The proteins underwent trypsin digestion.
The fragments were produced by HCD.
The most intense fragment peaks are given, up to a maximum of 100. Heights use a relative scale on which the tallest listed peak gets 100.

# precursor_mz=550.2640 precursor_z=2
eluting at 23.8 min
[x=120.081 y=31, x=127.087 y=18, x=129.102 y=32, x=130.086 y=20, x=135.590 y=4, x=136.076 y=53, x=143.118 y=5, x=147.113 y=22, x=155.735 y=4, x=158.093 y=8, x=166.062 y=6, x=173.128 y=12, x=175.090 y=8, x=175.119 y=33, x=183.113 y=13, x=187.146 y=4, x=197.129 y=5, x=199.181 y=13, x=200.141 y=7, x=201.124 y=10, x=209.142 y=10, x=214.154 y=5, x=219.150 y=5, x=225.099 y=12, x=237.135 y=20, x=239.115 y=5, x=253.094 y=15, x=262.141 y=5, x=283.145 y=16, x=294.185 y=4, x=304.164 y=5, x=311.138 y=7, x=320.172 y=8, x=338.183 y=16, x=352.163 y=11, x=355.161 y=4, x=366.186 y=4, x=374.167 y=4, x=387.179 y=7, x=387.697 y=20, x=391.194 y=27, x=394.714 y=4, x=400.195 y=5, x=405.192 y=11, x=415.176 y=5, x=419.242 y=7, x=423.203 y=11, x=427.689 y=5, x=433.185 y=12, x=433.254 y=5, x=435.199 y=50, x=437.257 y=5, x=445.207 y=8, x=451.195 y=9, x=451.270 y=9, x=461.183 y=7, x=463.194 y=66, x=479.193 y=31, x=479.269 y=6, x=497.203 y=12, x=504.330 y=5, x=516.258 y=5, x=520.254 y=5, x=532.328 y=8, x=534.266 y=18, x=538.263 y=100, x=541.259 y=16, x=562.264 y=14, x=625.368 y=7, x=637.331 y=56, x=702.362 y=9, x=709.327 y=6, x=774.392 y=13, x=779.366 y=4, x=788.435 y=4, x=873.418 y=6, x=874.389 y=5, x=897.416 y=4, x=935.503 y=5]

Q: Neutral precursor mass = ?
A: Mass (neutral) 1098.513 Da, computed as (m/z − 1.00728) × 2.

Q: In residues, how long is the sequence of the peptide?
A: Residue count: 9.

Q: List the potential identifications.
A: (pyro)-QVDHVFSER
Reliability: 99%

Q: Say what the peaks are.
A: y4 = 538.263, b4 = 463.194, y5 = 637.331, a4 = 435.199, y1 = 175.119, imm. F = 120.081, y3 = 391.194, y6++ = 387.697, a5 = 534.266, precursor-H2O++ = 541.259, b5 = 562.264, a2 = 183.113, y6 = 774.392, int VDH = 352.163, y1-NH3 = 158.093, y7++ = 445.207, b6 = 709.327, y2 = 304.164, y4-H2O = 520.254, y3-NH3 = 374.167

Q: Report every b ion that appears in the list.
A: b4, b5 and b6.

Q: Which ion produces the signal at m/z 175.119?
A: Ion y1 is the peak at m/z 175.119: the last residue (R), charge 1+.